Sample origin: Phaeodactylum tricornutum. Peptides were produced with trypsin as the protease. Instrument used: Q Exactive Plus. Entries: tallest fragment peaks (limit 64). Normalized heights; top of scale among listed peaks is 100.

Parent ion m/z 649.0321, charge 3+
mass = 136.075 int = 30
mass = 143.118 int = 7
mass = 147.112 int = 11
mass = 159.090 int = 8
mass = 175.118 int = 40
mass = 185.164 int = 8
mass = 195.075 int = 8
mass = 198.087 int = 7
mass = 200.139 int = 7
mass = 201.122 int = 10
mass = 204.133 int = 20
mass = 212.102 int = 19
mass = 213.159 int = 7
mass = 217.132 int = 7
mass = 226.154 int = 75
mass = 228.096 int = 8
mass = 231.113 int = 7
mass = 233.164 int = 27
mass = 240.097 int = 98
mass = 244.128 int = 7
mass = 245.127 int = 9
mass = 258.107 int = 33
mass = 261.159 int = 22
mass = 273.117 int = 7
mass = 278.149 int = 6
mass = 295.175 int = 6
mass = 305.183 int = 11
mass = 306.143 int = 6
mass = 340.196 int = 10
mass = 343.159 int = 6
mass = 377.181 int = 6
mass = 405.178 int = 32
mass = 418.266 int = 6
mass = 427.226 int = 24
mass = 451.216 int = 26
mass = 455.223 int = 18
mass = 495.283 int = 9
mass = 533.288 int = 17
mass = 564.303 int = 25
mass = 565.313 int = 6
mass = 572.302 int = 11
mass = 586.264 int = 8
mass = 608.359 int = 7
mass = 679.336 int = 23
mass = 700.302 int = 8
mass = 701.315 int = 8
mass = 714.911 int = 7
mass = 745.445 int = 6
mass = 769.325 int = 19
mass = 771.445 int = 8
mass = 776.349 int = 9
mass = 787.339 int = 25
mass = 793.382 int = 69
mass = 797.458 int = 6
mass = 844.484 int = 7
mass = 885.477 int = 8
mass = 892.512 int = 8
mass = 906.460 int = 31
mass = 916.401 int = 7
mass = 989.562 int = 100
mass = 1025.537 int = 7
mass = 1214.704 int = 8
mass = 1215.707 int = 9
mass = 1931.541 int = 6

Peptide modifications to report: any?
The answer is yes: acetylation on the N-terminus.

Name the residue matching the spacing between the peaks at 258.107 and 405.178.
The peaks are 147.071 apart, matching phenylalanine (F) with residue mass 147.068.

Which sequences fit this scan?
{"[+42.0106]-SQFIVNPKPFLVDLTGK": "very high"}

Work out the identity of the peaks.
y(1) 147.112 | y(2) 204.133 | y(3) 305.183 | y(4) 418.266 | y(5) 533.288 | y(7) 745.445 | y(8) 892.512 | y(9) 989.562 | y(9)++ 495.283 | y(11) 1214.704 | y(15)++ 844.484 | b(2) 258.107 | b(3) 405.178 | y(4)-NH3++ 201.122 | b(2)-H2O 240.097 | a(3) 377.181 | int(NPK) 340.196 | int(PFLVD) 572.302 | y(11) 13C 1215.707

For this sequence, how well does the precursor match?
The theoretical value, m/z 649.0313, yields a relative error of +1.2 ppm.

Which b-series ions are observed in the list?
b2 and b3.

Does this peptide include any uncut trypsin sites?
No, none.